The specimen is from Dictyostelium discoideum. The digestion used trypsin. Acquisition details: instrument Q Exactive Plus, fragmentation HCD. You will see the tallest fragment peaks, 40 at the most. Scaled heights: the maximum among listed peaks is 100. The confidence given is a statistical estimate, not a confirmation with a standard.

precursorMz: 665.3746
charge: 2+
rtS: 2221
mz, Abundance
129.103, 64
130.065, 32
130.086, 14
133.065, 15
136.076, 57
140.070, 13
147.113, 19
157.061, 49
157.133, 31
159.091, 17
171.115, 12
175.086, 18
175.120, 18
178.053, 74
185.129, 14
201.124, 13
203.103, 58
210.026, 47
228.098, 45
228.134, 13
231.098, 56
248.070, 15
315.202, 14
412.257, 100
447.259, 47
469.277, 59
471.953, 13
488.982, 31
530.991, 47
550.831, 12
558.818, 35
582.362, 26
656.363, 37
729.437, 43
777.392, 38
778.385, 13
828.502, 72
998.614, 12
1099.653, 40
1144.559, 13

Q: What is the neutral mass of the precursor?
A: 1328.735 Da, obtained as 2 × (m/z − 1.00728).

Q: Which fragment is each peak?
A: 147.113 = y1 +K, 315.202 = y3 +PA, 412.257 = y4 +P, 469.277 = y5 +G, 582.362 = y6 +I, 729.437 = y7 +F, 828.502 = y8 +V, 998.614 = y10 +GI, 1099.653 = y11 +T, 231.098 = b2 +TE, 129.103 = y1-H2O, 130.086 = y1-NH3, 201.124 = y2-NH3, 203.103 = a2, 656.363 = parent-H2O 2+, 171.115 = internal GI

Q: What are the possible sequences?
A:
- TETGIVFIGPPAK | 99%

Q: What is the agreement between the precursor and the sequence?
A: A theoretical m/z of 665.3743 puts the error at +0.5 ppm.

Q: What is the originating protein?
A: Acetyl-CoA carboxylase (accA, Q54J08), residues 124 to 136.